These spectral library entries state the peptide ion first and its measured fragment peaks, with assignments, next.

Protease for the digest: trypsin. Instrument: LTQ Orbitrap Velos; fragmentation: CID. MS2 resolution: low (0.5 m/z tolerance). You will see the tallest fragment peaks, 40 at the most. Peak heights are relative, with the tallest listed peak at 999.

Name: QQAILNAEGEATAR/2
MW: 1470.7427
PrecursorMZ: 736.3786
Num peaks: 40
311.07 97 b3-NH3
396.18 76
418.20 50 y4
424.12 105 b4-NH3
441.26 27 b4
473.28 30
537.27 52 b5-NH3
604.22 158 y6
605.32 37 y6 M+1
644.84 42
651.36 36 b6-NH3
655.91 33
671.47 35
672.60 34
703.60 40
704.63 79
708.49 26
709.47 58
710.58 32
714.09 29
715.17 59
717.63 78
718.55 266
719.35 186
721.51 26 b7-H2O
722.38 115 b7-NH3
723.39 32 b7-NH3 M+1
727.20 999 precursor-H2O^2
727.85 389
802.41 26
804.39 121 y8
805.38 39 y8 M+1
851.44 41 b8-NH3
918.41 263 y9
919.40 82 y9 M+1
1031.45 328 y10
1032.54 95 y10 M+1
1144.58 57 y11
1215.55 63 y12
1216.65 32 y12 M+1
Reliability: secure, 99%

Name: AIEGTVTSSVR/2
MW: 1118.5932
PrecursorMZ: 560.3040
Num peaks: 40
185.15 141 b2
314.18 100 b3
361.23 128 y3
428.85 204
440.27 76
441.28 57
448.26 342 y4
450.33 138
454.23 127 b5-H2O
459.35 485
468.33 456 y9^2
472.20 178 b5
478.66 65
516.87 88
525.35 68
541.54 96
542.45 330
543.44 70
549.29 982 y5
550.53 374
551.36 999 precursor-H2O^2
571.27 65 b6
619.27 62
648.39 459 y6
649.39 61 y6 M+1
654.39 118 b7-H2O
672.33 119 b7
676.48 61
726.84 177
741.41 65 b8-H2O
749.40 183 y7
775.03 79
784.01 55
788.52 94 y8-H2O
806.49 614 y8
807.52 96 y8 M+1
917.47 259 y9-H2O or a10
918.49 80
935.51 703 y9
936.50 127 y9 M+1
Reliability: secure, 99%

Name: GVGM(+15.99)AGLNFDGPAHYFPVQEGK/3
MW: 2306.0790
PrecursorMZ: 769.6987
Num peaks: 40
368.18 56
636.69 57 y11^2
637.64 150
657.38 99 y6
665.54 545 y12^2
666.30 83
684.65 71
696.49 102
699.03 217 y19^3
711.78 72
717.93 571 y20^3
723.06 133 y13^2
724.10 55
734.54 55
736.70 80
737.57 81
738.65 93
739.50 72
742.64 144
748.43 440
749.13 94
751.51 163
752.47 254 b15^2
753.44 128
758.27 764
760.56 114
796.61 216 y14^2
853.63 480 y15^2
854.45 106
871.47 73
910.14 276 y16^2
938.71 990 y17^2
939.49 295
967.53 57 y8
974.20 999 y18^2
975.02 308
978.50 87 b10
1047.72 84 y19^2
1076.21 310 y20^2
1077.12 93
Reliability: secure, 99%

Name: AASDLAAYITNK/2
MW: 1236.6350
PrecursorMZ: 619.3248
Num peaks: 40
261.08 73 y2
327.10 77 b4-H2O
345.14 91 b4
359.20 56
362.16 300 y3
430.23 90 a5
440.20 163 b5-H2O
458.21 313 b5
475.27 349 y4
511.19 207 b6-H2O
529.26 362 b6
539.34 145 y10-H2O^2
548.26 131 y10^2
555.16 64
582.18 157 b7-H2O
584.02 74 y11^2
588.58 75
600.28 420 b7
601.40 428
602.33 108
603.25 58
607.28 76
610.18 840 precursor-H2O^2
638.29 708 y5
709.35 999 y6
734.11 58
745.27 108 b8-H2O
763.19 353 b8
780.39 942 y7
781.04 64
814.89 69
821.25 98
858.33 101 b9-H2O
876.30 402 b9
893.46 149 y8
959.31 69 b10-H2O
977.43 191 b10
1008.44 115 y9
1091.53 53 b11
1095.50 216 y10
Reliability: secure, 99%

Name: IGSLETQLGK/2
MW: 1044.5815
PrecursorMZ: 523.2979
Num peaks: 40
171.04 38 b2
204.08 54 y2
240.07 34 b3-H2O
258.11 54 b3
311.13 22
317.20 50 y3
325.18 34
343.23 34 a4
353.17 46 b4-H2O
368.13 26
413.93 27
420.38 54
429.34 351 y8-H2O^2
438.20 61 y8^2
445.28 39 y4
457.96 43
475.27 57
482.28 38 b5-H2O
500.31 59 b5
505.15 103
505.92 154
514.34 999 precursor-H2O^2
546.30 228 y5
547.28 44 y5 M+1
554.37 26
661.38 49
675.34 379 y6
676.37 78 y6 M+1
711.34 23 b7-H2O
718.36 101
729.43 29 b7
788.42 111 y7
789.40 51 y7 M+1
824.44 44 b8-H2O
842.53 49 b8
875.43 228 y8
876.40 59 y8 M+1
914.47 31 y9-H2O
932.48 220 y9
933.47 64 y9 M+1
Reliability: secure, 99%

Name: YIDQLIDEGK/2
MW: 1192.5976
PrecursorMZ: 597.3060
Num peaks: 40
204.16 27 y2
249.08 260 a2
277.07 114 b2
315.17 33 y3-H2O
333.19 44 y3
373.11 26
392.15 52 b3
448.23 176 y4
486.28 44
487.28 30
520.27 61 b4
561.29 228 y5
562.33 32 y5 M+1
574.62 30
578.43 30
579.45 88
585.12 24
587.60 71
588.41 97 precursor-H2O^2
616.40 40 b5-NH3
633.36 103 b5
674.40 141 y6
706.32 149
707.39 113
729.49 45 b6-NH3
746.44 99 b6
773.68 24
781.65 33
785.42 36 y7-NH3
802.47 97 y7
803.42 26 y7 M+1
819.47 35
820.45 45
861.43 50 b7
899.49 30 y8-H2O
900.47 41 y8-NH3
917.47 999 y8
918.48 214 y8 M+1
990.40 36 b8
1030.54 32
Reliability: secure, 99%